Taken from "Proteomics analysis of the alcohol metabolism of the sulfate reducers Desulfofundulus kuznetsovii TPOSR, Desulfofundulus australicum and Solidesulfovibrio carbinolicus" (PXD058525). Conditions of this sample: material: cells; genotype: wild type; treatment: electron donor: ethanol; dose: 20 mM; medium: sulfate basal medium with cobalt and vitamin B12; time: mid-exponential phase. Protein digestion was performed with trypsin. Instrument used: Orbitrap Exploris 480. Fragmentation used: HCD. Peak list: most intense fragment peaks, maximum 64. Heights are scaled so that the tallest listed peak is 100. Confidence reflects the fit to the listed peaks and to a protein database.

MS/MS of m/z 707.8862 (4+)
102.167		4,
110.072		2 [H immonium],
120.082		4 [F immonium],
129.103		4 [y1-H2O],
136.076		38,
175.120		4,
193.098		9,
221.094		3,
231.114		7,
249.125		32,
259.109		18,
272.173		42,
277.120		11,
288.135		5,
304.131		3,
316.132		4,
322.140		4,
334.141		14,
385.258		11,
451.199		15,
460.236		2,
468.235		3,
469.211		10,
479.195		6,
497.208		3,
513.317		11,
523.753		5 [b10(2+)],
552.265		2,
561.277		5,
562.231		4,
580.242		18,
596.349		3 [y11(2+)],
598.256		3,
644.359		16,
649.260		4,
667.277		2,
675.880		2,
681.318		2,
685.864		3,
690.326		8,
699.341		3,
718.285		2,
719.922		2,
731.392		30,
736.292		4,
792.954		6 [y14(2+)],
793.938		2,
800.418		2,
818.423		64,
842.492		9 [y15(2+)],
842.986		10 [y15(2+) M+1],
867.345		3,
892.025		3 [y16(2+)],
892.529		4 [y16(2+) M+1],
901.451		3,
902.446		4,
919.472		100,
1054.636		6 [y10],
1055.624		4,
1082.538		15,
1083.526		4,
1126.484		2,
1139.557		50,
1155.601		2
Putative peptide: ATM[Oxidation]VKDAANQVVFFVHPAANKIEIAK 0.60